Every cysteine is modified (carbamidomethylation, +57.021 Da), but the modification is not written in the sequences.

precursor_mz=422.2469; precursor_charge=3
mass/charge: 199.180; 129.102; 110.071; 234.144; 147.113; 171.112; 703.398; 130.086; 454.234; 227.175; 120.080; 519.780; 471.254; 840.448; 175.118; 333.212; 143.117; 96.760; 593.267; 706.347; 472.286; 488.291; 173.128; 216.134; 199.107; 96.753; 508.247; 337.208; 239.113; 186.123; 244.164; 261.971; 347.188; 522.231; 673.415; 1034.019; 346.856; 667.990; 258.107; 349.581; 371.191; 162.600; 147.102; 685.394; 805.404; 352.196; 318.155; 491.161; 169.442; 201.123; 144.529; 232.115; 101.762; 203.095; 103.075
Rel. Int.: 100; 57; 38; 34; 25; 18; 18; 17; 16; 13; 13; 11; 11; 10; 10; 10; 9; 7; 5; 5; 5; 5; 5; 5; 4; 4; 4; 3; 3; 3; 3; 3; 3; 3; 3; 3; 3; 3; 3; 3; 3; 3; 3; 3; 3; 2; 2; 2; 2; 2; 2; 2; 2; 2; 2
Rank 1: LLPTHGEAIVSK 99%
Molecular formula: C57H97N15O17
Precursor error: +0.1 ppm
Share of listed intensity explained: 74%
Cleavages seen: 7 of 11
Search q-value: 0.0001
Ion assignments: 110.071 [Imm-H]; 129.102 [y1-H2O]; 130.086 [y1-NH3]; 147.113 [y1]; 171.112 [int(PT-CO)]; 199.107 [int(PT)]; 199.180 [a2]; 216.134 [y2-H2O]; 227.175 [b2]; 234.144 [y2]; 239.113 [int(TH)]; 258.107 [int(GEA)]; 333.212 [y3]; 346.856 [y10^3]; 347.188 [y10^3 iso1]; 352.196 [y7^2]; 371.191 [int(GEAI)]; 471.254 [y9^2]; 519.780 [y10^2]; 522.231 [int(PTHGE)]; 593.267 [int(PTHGEA)]; 703.398 [y7]; 840.448 [y8]

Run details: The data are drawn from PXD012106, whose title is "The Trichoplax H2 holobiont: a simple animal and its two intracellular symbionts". Organism: Trichoplax sp. H2. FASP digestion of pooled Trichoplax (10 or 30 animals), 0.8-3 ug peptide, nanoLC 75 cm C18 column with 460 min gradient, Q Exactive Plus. Experimental condition: material: whole animals. The digestion used trypsin. Acquired with HCD fragmentation.